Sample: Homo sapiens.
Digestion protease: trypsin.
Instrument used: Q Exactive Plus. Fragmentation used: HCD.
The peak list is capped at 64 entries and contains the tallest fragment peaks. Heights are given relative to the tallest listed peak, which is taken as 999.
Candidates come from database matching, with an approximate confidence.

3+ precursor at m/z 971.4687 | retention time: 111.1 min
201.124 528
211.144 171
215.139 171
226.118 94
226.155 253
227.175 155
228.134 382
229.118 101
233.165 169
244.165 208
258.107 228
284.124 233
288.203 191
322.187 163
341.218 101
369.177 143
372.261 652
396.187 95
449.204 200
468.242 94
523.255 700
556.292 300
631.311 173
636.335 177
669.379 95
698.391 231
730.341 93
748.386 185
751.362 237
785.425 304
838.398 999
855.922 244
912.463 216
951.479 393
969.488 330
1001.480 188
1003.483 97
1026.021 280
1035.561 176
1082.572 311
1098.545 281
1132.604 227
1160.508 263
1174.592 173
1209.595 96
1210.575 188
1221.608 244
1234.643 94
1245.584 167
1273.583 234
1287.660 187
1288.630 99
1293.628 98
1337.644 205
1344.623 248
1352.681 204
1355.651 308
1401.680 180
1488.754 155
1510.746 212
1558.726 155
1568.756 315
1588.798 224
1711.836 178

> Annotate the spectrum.
322.187 (b(3)); 372.261 (y(3)); 523.255 (y(4)); 556.292 (b(5)); 636.335 (y(5)); 669.379 (b(6)); 751.362 (y(6)); 838.398 (y(7)); 951.479 (y(8)); 1098.545 (y(9)); 1160.508 (b(10)); 1209.595 (y(10)-NH3); 1245.584 (a(11)); 1273.583 (b(11)); 1337.644 (y(11)-H2O); 1344.623 (b(12)); 1355.651 (y(11)); 1568.756 (y(14))

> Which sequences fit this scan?
AIHYALNC[+57.0215]C[+57.0215]GLAGGVEQFISDIC[+47.9847]PKK, 85%

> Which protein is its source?
CD9 antigen (CD9, P21926), residues 145 to 170.

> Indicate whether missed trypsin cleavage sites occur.
1, C-terminal to K25.